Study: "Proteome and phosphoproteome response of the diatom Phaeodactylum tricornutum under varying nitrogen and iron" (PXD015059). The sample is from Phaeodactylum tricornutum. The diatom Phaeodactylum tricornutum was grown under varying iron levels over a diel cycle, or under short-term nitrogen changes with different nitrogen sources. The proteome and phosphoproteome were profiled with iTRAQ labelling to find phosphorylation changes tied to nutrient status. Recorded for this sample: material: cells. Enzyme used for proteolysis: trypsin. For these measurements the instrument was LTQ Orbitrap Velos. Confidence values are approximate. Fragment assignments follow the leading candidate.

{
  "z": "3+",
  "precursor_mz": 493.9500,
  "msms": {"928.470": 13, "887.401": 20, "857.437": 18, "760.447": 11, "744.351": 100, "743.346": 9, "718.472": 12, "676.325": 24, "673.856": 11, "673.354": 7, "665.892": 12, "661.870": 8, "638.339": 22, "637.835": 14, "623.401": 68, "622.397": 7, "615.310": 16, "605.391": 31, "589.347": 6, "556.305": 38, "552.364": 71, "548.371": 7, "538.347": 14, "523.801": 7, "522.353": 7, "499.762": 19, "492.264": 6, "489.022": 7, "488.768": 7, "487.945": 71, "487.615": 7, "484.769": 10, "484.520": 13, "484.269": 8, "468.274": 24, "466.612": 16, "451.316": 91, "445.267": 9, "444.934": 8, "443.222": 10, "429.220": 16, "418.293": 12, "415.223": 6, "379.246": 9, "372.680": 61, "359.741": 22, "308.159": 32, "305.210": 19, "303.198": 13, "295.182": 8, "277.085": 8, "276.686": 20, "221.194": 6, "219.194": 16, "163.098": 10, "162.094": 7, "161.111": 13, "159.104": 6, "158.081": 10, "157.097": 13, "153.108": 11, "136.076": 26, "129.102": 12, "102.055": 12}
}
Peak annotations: 451.316 y1 +K[+304.2054] | 552.364 y2 +T | 276.686 y2 2+ | 623.401 y3 +A | 468.274 b1 +[+304.2054]-Y | 615.310 b2 +M[+15.9949] | 744.351 b3 +E | 857.437 b4 +L | 928.470 b5 +A | 605.391 y3-H2O | 303.198 y3-H2O 2+ | 718.472 y4-H2O | 359.741 y4-H2O 2+ | 487.945 precursor-H2O 3+ | 277.085 int(M[+15.9949]E) | 102.055 Imm-E | 136.076 Imm-Y | 305.210 intact tag
Interpretation: [+304.2054]-YM[+15.9949]ELATK[+304.2054] (99%)
PTMs: an iTRAQ 8-plex tag on the N-terminus, oxidation on M2 and an iTRAQ 8-plex tag on K7
Precursor error: +1.2 ppm
Protein: Glutathione transferase (PTTT1_LOCUS31207, A0A8J9SZB9)
Position in protein: 59-65
Organism: Phaeodactylum tricornutum
Stretches of unproven order: none